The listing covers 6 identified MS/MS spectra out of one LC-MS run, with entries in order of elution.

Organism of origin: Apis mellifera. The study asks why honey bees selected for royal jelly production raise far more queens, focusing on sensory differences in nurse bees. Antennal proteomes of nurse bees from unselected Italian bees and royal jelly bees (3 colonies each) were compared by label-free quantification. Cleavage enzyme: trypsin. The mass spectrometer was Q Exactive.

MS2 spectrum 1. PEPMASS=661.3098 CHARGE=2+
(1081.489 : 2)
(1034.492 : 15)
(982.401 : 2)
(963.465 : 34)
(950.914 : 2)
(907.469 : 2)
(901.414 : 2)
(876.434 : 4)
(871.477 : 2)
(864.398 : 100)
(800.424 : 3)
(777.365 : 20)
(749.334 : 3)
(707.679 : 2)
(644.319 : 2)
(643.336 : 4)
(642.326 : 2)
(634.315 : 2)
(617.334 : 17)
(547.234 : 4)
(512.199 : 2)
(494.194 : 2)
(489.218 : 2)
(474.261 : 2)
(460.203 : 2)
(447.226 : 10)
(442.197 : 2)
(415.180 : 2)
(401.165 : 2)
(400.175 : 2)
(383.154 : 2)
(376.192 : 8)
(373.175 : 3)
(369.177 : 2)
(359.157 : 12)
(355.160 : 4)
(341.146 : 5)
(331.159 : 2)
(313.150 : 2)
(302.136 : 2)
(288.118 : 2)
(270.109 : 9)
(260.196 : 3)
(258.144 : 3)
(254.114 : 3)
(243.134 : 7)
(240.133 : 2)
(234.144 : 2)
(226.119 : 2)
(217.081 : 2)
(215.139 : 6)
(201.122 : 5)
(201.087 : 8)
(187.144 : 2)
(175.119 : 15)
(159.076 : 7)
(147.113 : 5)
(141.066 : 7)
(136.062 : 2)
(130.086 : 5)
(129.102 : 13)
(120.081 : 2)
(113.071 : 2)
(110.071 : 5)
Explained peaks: 141.066 = b2-H2O; 159.076 = b2; 175.119 = y1; 201.087 = int. EA; 240.133 = int. AVS-H2O; 258.144 = int. AVS; 270.109 = b3-H2O; 288.118 = b3; 302.136 = int. TEA; 331.159 = a4; 341.146 = b4-H2O; 359.157 = b4; 376.192 = y4; 447.226 = y5; 617.334 = y7; 777.365 = y8; 864.398 = y9; 963.465 = y10; 1034.492 = y11
Peptide candidates:
1. GTEAVSC(+57.02)GLAGSGR (near certain)
Mods: carbamidomethylation on C7; Intensity explained: 68%; Source protein: ATP-dependent (S)-NAD(P)H-hydrate dehydratase (LOC550956, A0A7M7H0Z5); Position in protein: 219-232; Precursor neutral mass: 1320.605 Da

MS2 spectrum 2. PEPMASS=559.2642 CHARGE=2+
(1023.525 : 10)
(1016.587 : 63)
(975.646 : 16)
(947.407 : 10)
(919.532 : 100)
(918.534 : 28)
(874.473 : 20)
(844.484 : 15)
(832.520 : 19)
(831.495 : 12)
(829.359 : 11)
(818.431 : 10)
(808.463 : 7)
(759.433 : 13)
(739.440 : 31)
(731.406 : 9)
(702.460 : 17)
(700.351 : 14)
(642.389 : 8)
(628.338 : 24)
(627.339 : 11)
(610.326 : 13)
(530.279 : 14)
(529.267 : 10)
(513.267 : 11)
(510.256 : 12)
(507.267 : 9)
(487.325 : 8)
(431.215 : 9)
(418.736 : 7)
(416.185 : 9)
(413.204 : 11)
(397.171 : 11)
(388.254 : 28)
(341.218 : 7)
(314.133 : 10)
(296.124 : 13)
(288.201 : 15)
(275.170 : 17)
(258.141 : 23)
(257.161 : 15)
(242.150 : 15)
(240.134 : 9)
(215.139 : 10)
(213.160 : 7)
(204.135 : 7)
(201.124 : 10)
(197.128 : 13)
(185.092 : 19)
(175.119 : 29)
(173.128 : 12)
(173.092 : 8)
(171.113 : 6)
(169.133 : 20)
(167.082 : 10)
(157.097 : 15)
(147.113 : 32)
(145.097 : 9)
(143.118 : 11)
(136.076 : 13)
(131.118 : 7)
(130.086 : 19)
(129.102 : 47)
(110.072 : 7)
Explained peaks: 143.118 = a2; 171.113 = b2; 175.119 = y1; 240.134 = b3-H2O; 258.141 = b3; 700.351 = y6; 947.407 = y8
Peptide candidates:
1. GLSC(+57.02)WNGPAR (very likely)
Mods: carbamidomethylation on C4; Intensity explained: 10%; Source protein: Glucosidase 2 subunit beta (552747, A0A7M7TFY7); Position in protein: 469-478; Precursor neutral mass: 1116.514 Da

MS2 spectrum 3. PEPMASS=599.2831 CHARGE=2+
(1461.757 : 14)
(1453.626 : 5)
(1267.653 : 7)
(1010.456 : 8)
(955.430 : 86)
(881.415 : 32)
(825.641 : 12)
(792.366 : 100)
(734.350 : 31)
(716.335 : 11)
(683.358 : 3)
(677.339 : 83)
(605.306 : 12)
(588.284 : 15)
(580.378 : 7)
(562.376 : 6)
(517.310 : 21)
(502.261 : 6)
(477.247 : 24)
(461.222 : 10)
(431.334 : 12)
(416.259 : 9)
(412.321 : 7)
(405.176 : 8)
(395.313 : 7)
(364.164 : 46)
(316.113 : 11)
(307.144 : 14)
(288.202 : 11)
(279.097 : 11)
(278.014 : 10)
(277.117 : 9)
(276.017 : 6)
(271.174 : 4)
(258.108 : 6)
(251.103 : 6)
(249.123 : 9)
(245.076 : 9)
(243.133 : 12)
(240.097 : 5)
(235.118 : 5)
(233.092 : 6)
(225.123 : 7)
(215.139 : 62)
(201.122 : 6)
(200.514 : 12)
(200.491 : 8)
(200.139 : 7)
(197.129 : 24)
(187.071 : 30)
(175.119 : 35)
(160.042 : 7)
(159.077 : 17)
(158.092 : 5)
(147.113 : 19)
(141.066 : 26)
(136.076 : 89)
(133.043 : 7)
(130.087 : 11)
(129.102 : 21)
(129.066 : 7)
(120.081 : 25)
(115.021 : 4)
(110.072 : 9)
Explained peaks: 133.043 = immonium C(cam); 136.076 = immonium Y; 158.092 = y1-NH3; 175.119 = y1; 215.139 = a2; 225.123 = b2-H2O; 243.133 = b2; 251.103 = int. YD-CO; 271.174 = y2-NH3; 279.097 = int. YD; 288.202 = y2; 416.259 = y3; 517.310 = y4; 677.339 = y5; 792.366 = y6; 955.430 = y7
Peptide candidates:
1. ELYDC(+57.02)TQIR (near certain)
Mods: carbamidomethylation on C5; Intensity explained: 47%; Source protein: UPF0769 protein C21orf59 homolog isoform X1 (LOC550899, A0A7M7GZ52); Position in protein: 120-128; Precursor neutral mass: 1196.552 Da
Likely also present: ADEFEQIGC(+57.02)K (2+, m/z 598.77): 147.113 = y1; 187.071 = b2; 307.144 = y2; 316.113 = b3; 364.164 = y3; 477.247 = y4; 605.306 = y5; 734.350 = y6; 881.415 = y7; 1010.456 = y8

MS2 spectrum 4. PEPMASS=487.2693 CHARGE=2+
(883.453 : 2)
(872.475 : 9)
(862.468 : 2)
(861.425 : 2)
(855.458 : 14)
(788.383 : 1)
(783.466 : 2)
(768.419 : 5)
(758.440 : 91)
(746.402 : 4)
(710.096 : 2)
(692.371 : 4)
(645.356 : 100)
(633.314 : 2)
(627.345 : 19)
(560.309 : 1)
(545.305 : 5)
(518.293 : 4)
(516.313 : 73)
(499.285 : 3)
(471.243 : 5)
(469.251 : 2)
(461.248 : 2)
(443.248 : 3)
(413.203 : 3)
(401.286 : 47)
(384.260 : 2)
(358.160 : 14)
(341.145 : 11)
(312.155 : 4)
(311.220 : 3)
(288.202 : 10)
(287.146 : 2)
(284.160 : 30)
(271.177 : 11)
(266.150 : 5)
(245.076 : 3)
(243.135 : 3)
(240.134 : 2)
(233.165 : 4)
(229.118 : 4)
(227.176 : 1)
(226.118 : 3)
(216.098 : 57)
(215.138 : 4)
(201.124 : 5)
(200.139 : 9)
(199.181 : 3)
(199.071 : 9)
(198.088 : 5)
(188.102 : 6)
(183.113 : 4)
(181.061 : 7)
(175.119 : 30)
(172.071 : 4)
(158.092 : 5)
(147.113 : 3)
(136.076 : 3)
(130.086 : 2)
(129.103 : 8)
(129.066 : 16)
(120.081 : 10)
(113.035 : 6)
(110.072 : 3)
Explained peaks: 158.092 = y1-NH3; 175.119 = y1; 188.102 = a2; 198.088 = b2-H2O; 199.071 = b2-NH3; 199.181 = int. II-CO; 201.124 = int. DI-CO; 215.138 = int. IE-CO; 216.098 = b2; 227.176 = int. II; 229.118 = int. DI; 243.135 = int. IE; 245.076 = int. ED; 271.177 = y2-NH3; 288.202 = y2; 312.155 = b3-NH3; 358.160 = int. IED; 384.260 = y3-NH3; 401.286 = y3; 471.243 = int. IEDI; 499.285 = y4-NH3; 516.313 = y4; 627.345 = y5-H2O; 645.356 = y5; 758.440 = y6; 855.458 = y7-NH3; 872.475 = y7
Peptide candidates:
1. TNIEDIIR (near certain)
Mods: none; Intensity explained: 75%; Source protein: alanine transaminase (409196, A0A7M7GL01); Position in protein: 301-308; Precursor neutral mass: 972.524 Da

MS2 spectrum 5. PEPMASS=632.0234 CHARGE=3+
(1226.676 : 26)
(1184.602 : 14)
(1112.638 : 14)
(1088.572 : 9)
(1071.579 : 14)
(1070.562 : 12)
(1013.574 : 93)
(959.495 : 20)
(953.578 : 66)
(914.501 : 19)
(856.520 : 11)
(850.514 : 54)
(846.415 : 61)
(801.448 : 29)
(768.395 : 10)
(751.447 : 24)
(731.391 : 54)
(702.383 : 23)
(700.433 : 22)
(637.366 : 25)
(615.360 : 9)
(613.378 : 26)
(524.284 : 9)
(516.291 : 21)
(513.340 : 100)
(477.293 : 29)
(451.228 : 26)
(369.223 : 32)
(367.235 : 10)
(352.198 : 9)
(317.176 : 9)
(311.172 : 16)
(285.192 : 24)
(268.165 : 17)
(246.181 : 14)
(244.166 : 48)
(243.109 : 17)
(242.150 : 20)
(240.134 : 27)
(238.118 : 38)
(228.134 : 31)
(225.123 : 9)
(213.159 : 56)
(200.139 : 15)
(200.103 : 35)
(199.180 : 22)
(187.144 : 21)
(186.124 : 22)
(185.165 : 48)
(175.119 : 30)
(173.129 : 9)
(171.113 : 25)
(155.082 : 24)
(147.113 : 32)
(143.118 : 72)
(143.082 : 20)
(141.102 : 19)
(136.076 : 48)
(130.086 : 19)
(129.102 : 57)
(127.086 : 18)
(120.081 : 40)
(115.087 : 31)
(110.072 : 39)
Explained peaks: 110.072 = immonium H; 115.087 = a2; 129.102 = y1-H2O; 130.086 = y1-NH3; 136.076 = immonium Y; 143.082 = b2; 147.113 = y1; 200.103 = b3; 242.150 = int. AGI; 246.181 = y2; 268.165 = int. PGI; 367.235 = int. PGIV; 513.340 = y5; 768.395 = b15²⁺; 850.514 = y8; 1013.574 = y9; 1112.638 = y10; 1226.676 = y11
Peptide candidates:
1. AAGIQNINVYSLHPGIVK (near certain)
Mods: none; Intensity explained: 35%; Source protein: Retinol dehydrogenase 12 (552758, A0A7M7R8T9); Position in protein: 208-225; Precursor neutral mass: 1893.048 Da

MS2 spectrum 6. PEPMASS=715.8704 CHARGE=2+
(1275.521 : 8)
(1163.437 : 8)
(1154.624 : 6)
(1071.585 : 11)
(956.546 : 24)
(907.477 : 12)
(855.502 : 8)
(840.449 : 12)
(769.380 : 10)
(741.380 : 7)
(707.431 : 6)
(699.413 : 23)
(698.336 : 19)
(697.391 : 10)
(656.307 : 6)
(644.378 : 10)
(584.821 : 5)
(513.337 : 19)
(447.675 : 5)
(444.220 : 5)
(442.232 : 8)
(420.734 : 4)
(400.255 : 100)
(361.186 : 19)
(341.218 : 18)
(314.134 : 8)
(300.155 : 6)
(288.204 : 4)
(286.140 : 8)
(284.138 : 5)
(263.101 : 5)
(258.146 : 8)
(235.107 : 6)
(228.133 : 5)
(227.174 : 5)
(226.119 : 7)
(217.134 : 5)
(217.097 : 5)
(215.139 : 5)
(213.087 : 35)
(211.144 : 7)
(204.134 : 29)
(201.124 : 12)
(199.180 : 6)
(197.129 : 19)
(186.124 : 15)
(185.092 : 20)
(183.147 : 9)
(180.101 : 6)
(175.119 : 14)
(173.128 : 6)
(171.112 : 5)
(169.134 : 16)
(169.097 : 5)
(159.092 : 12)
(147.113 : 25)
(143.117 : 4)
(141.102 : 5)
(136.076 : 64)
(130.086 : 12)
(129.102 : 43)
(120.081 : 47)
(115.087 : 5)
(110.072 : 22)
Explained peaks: 120.081 = immonium F; 129.102 = y1-H2O; 130.086 = y1-NH3; 147.113 = y1; 159.092 = immonium W; 186.124 = y2-H2O; 204.134 = y2; 235.107 = a2; 258.146 = int. TGV; 263.101 = b2; 314.134 = int. PDT; 400.255 = y4; 444.220 = int. TGVW; 513.337 = y5; 584.821 = y11²⁺; 699.413 = y6; 855.502 = y8; 956.546 = y9; 1071.585 = y10
Peptide candidates:
1. FDPDTGVWLPVGK (near certain)
Mods: none; Intensity explained: 46%; Source protein: non-specific serine/threonine protein kinase (LOC409821, A0A7M7KXL5); Position in protein: 5146-5158; Precursor neutral mass: 1429.726 Da